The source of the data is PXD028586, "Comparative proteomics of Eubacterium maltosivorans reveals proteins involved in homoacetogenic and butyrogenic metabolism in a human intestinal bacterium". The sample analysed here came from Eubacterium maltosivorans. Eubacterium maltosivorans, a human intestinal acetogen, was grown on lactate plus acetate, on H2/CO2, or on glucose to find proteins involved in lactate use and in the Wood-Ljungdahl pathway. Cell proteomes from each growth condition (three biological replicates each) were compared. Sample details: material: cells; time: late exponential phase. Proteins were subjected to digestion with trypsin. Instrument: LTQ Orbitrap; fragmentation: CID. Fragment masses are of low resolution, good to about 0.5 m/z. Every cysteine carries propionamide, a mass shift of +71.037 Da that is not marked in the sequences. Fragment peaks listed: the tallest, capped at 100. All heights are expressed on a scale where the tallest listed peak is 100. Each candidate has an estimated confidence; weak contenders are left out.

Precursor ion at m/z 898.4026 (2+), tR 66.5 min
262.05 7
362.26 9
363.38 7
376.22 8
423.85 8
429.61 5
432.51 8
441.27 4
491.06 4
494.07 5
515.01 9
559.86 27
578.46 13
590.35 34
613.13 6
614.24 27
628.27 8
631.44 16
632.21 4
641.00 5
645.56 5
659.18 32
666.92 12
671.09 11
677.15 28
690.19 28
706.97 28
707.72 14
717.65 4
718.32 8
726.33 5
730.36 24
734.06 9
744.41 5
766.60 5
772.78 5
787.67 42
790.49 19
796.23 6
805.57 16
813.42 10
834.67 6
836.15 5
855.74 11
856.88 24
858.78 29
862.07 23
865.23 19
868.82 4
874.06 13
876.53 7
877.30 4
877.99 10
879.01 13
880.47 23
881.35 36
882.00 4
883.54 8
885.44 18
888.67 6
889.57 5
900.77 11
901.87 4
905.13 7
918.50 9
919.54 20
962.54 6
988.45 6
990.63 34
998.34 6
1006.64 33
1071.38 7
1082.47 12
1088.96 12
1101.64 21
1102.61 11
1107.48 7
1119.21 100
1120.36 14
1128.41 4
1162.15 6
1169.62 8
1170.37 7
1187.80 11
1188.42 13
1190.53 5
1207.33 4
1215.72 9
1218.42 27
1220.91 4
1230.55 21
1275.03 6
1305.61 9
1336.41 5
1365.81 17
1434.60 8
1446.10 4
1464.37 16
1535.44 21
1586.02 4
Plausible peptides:
* EGEDFVEAETVEEANK | 99%
Mods: none
Chemical formula: C75H114N18O33
Monoisotopic mass: 1794.7796 Da
Mass error: +6.2 ppm
Matched intensity: 33%
Bond coverage: 9 of 15
Source protein: NAD(P)-dependent oxidoreductase (CPZ25_004675, A0A2A5TG94)
Residues: 66-81
Order taken from the database: E1-G2, E3-D4, E12-K16
Assignments: 1119.21 y10, 590.35 y5, 990.63 y9, 1006.64 b9, 659.18 b6-H2O, 677.15 b6, 1218.42 y11, 1101.64 y10-H2O, 919.54 y8, 790.49 y7, 1365.81 y12, 805.57 y14^2+, 1120.36 y10 iso1, 578.46 b5, 1102.61 y10-H2O iso1, 1107.48 b10, 988.45 b9-H2O